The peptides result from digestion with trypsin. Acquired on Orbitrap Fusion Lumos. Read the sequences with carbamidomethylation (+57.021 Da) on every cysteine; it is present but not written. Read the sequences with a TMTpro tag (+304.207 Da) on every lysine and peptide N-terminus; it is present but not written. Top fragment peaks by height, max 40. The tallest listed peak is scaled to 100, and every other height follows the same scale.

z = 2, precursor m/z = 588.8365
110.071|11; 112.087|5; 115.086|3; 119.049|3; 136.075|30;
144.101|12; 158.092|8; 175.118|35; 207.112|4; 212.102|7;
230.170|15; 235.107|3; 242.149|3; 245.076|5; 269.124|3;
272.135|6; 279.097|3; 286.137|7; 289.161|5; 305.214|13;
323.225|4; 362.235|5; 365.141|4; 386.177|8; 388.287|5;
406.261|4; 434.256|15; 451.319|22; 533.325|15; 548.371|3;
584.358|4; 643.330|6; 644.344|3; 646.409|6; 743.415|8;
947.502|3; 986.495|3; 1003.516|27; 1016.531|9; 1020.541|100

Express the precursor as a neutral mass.
1175.658 Da; that is (m/z − 1.00728) times 2.

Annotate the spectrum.
y1 +R: 175.118
y2 +N: 289.161
y5 +LQN: 644.344
y6 +V: 743.415
b1 +E: 434.256
b2 +V: 533.325
b3 +L: 646.409
y1-NH3: 158.092
y2-NH3: 272.135
y3-NH3: 386.177
a1: 406.261
imm(R-NH3): 112.087
whole tag: 305.214

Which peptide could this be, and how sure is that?
EVLQNNR
How sure: 99%